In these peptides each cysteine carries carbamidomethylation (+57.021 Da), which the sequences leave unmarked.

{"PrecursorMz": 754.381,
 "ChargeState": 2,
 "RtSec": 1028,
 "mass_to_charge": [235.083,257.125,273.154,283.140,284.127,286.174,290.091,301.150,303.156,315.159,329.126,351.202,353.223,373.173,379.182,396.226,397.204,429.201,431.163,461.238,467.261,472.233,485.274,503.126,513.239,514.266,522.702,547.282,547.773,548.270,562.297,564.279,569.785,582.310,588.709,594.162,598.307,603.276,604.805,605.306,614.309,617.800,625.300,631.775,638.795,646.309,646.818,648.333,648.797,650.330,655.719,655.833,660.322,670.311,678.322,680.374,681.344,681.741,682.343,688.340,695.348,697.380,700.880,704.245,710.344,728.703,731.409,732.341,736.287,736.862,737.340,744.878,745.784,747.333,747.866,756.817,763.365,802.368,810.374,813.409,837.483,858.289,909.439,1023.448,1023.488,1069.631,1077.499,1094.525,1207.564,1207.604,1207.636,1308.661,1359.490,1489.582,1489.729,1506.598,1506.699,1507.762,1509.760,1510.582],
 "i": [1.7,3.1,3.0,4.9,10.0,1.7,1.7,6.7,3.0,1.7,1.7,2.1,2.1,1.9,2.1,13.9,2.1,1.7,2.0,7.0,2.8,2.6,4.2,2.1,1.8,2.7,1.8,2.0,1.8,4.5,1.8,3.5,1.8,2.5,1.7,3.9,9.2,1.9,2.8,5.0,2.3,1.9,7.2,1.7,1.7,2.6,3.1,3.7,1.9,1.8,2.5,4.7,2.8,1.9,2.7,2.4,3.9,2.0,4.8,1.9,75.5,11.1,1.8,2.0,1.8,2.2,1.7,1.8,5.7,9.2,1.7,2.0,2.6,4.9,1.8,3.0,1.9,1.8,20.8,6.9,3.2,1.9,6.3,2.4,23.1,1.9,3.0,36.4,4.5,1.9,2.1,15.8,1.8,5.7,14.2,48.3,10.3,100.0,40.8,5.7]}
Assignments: y4 = 461.238, y6 +PH = 695.348, y7 +D = 810.374, y8 +V = 909.439, y9 +N = 1023.488, y10 +A = 1094.525, y10^2 = 547.773, y11 +I = 1207.604, y12 +T = 1308.661, b3 +AQT = 301.150, b5 +IA = 485.274, b8 +NVD = 813.409, y3-NH3 = 373.173, y6-NH3 = 678.322, y10-NH3 = 1077.499, y12-NH3^2 = 646.309, y13-NH3^2 = 710.344, b3-H2O = 283.140, b3-NH3 = 284.127, b4-H2O = 396.226, b4-NH3 = 397.204, b5-H2O = 467.261, b7-H2O = 680.374, b7-NH3 = 681.344, a3 = 273.154, p = 1507.762, TIA internal = 286.174
Match: AQTIANVDPHANEK
Match probability: 99%
Competing matches: nothing close
Modifications: none
Chemical formula: C63H102N20O23
Theoretical neutral mass: 1506.7427 Da
Intensity explained: 53%
Backbone bonds with an ion: 8 of 13
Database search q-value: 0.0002
Neutral mass: 1506.747 Da

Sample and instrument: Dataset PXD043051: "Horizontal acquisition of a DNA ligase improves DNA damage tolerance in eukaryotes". The analysed material came from Adineta vaga. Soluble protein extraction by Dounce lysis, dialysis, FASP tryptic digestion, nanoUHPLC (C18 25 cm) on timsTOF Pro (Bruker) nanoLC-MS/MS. Recorded for this sample: material: whole animal soluble protein extract. Digestion: trypsin. The mass spectrometer used for acquisition was timsTOF Pro.